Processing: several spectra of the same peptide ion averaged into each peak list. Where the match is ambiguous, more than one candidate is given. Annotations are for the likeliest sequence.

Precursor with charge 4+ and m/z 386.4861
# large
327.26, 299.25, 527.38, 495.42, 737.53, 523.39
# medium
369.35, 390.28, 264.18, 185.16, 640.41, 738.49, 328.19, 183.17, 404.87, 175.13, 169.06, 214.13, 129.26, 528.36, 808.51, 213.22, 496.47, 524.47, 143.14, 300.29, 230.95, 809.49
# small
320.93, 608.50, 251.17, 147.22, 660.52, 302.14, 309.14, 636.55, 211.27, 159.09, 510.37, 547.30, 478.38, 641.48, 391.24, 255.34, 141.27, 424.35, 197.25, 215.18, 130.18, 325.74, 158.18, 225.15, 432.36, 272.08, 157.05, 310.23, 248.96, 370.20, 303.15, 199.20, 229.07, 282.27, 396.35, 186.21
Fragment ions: 129.26: a1+, 158.18: y1-NH3+, 175.13: y1+, 197.25: b2-NH3+, 214.13: b2+, 299.25: a3+, 320.93: y5++, 327.26: b3+, 369.35: y6++, 390.28: y3+, 391.24: y3+ iso1, 404.87: y7++, 424.35: b4+, 495.42: a5+, 523.39: b5+, 524.47: b5+ iso1, 527.38: y4+, 528.36: y4+ iso1, 608.50: a6+, 636.55: b6+, 640.41: y5+, 641.48: y5+ iso1, 737.53: y6+, 738.49: y6+ iso1, 808.51: y7+
Candidates:
* RGIPVLVAPLHSQR (prob. 0.99)
Chemical formula: C69H119N23O17
Intensity explained: 64%
Bonds covered: 11 of 13
Residues the ladder does not order: R1-G2, S12-Q13

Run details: Biological source: Zea mays. Note that fragmentation was by HCD. Low-resolution MS/MS; allow 0.5 m/z on fragment masses.